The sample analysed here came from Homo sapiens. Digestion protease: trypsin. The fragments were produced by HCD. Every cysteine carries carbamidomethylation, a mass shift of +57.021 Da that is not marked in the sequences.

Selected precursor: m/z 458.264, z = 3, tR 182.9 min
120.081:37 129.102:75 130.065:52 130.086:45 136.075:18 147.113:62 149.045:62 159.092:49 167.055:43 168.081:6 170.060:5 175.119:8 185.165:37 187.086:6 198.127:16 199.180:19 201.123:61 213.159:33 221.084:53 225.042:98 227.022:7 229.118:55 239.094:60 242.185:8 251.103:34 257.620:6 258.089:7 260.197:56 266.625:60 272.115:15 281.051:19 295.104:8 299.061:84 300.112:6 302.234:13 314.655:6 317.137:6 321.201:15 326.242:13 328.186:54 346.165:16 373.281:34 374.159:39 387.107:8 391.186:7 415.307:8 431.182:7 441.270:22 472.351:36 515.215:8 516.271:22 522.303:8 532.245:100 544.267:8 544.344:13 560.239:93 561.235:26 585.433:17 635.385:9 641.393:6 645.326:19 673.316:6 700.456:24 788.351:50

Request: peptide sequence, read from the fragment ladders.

Charge 3+ and m/z 458.264 put the neutral mass of the precursor at 1371.770 Da.

Take water plus a proton (19.018) as the start and read the y series from the C-terminus:
y1 147.113: +128.095 = K
y2 260.197: +113.084 = L/I
y3 373.281: +113.084 = L/I
y4 472.351: +99.070 = V
y5 585.433: +113.082 = L/I
y6 700.456: +115.023 = D
Last y ion to whole peptide (MH+): 672.32 = a stretch that the mass alone does not identify

Starting from a proton (1.007), the b series reads from the N-terminus:
b2 317.137: +316.130 = possibly C(+57.02) + R
b3 374.159: +57.022 = G
b4 560.239: +186.080 = W
b5 673.316: +113.077 = L/I
b6 788.351: +115.035 = D

Putting the steps together: [gap 316.130]GWLDLVLLK. This is not a full sequence. Read L as L or I.

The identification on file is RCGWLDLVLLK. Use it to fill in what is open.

Gap 316.130 -> RC[Carbamidomethyl] (316.132)
The whole peptide comes to 1371.770 Da, against 1371.770 measured.

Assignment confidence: very high
Assigned peaks:
* 147.113 = y1
* 260.197 = y2
* 373.281 = y3
* 472.351 = y4
* 585.433 = y5
* 700.456 = y6
* 317.137 = b2
* 374.159 = b3
* 560.239 = b4
* 673.316 = b5
* 788.351 = b6
* 129.102 = y1-H2O
* 130.086 = y1-NH3
* 242.185 = y2-H2O
* 300.112 = b2-NH3
* 346.165 = a3
* 532.245 = a4
* 645.326 = a5
* 326.242 = int(LVL)
* 328.186 = int(DLV)
* 441.270 = int(LDLV)
* 159.092 = imm. W